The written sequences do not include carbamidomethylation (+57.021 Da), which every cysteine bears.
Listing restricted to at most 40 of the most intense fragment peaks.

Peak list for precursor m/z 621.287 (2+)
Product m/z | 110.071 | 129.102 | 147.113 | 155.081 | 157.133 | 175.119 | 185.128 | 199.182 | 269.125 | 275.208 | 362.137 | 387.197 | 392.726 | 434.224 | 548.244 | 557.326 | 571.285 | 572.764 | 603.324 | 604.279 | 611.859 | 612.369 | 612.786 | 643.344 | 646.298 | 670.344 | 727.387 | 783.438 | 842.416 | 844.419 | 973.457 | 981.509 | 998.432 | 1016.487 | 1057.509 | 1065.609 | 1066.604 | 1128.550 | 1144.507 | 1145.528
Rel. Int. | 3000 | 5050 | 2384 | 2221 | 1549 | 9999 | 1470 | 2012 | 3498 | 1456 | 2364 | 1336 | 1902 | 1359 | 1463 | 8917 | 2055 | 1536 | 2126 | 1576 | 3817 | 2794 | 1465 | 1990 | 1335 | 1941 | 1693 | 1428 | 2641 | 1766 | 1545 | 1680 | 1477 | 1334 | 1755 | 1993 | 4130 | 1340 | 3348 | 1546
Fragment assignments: y1 +K (147.113), y2 +K (275.208), y6 (727.387), y7 +D (842.416), y8 +M (973.457), y10 +GN (1144.507), y10^2 (572.764), b2 +PG (155.081), b3 +N (269.125), b10^2 (548.244), y1-H2O (129.102), precursor-NH3^2 (612.786), immonium H (110.071)
Rank 1: PGNMDNNSHKK
Estimated probability: 0.99
PTMs: none
Chemical formula: C49H80N18O18S
Monoisotopic mass: 1240.5619 Da
Organism: Bos taurus
Residues the ladder does not order: N6-H9

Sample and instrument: The sample derives from Bos taurus. Experimental condition: strain: Holstein; material: rumen epithelium. The proteins were cleaved with trypsin. Acquired on Q Exactive HF with HCD.